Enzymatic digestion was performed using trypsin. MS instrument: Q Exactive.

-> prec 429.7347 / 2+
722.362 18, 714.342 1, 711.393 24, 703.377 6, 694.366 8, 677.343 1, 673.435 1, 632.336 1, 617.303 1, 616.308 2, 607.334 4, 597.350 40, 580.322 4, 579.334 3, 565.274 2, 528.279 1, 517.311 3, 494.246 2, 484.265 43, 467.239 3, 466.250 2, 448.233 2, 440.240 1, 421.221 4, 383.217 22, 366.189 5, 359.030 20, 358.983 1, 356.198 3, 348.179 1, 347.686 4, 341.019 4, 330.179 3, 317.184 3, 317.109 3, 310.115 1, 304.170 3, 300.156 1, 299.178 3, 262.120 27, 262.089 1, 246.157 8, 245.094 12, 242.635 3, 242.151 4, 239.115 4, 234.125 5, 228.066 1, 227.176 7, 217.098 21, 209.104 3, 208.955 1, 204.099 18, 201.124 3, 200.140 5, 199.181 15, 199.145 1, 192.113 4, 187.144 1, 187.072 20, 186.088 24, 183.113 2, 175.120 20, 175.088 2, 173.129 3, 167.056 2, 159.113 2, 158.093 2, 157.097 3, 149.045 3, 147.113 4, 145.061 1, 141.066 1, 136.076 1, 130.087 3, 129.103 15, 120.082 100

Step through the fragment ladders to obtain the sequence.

For the precursor at m/z 429.7347 in charge state 2+, the neutral mass is 857.455 Da.

y ladder, read from the C-terminal end, beginning with water plus a proton (19.018):
y1 175.120: +156.102 = R
y2 246.157: +71.037 = A
y3 383.217: +137.060 = H
y4 484.265: +101.048 = T
y5 597.350: +113.085 = L/I
y6 711.393: +114.043 = N
Gap between the last y ion and the whole peptide (MH+): 147.07 = F

The match is the peptide FNLTHAR. Its calculated mass is 857.451 Da. The ladders do not distinguish L from I.

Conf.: 0.99
Marked peaks:
120.082	Imm-F
158.093	y1-NH3
175.120	y1
209.104	HA internal
234.125	a2
239.115	TH internal
242.635	y4++
245.094	b2-NH3
246.157	y2
262.120	b2
299.178	y5++
347.686	y6-NH3++
356.198	y6++
366.189	y3-NH3
383.217	y3
421.221	prec-NH3++
466.250	y4-H2O
467.239	y4-NH3
484.265	y4
579.334	y5-H2O
580.322	y5-NH3
597.350	y5
694.366	y6-NH3
711.393	y6